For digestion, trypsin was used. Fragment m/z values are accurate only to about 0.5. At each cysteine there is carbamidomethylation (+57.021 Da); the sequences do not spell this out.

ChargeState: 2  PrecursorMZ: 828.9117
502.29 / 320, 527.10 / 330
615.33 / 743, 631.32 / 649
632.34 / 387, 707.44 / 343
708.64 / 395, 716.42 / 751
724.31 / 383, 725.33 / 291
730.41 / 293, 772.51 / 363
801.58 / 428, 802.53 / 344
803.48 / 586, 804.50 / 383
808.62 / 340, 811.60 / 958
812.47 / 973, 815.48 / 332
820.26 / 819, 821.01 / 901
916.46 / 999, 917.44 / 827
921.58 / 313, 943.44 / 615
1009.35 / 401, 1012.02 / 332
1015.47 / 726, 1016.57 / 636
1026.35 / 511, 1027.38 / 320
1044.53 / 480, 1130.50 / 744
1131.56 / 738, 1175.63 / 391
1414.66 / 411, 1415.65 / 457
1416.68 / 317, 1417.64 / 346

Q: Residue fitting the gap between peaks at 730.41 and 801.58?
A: The step is 71.17; alanine (A) has residue mass 71.04 and matches it.

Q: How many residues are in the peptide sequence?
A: The peptide has 15 residues.

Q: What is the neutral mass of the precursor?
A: 1655.809 Da, found by subtracting 1.00728 from the m/z and multiplying the difference by 2.

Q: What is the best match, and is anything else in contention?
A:
#1 NQGNLDVDAVENLQK (prob. 99%)

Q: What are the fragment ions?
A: 916.46 = y8; 1130.50 = y10; 1015.47 = y9; 631.32 = y5; 1026.35 = b10; 801.58 = y7; 1414.66 = y13; 527.10 = b5; 1027.38 = b10 iso1; 502.29 = y4; 730.41 = y6

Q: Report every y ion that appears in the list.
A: y4, y5, y6, y7, y8, y9, y10 and y13.

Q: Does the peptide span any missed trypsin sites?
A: No missed cleavages.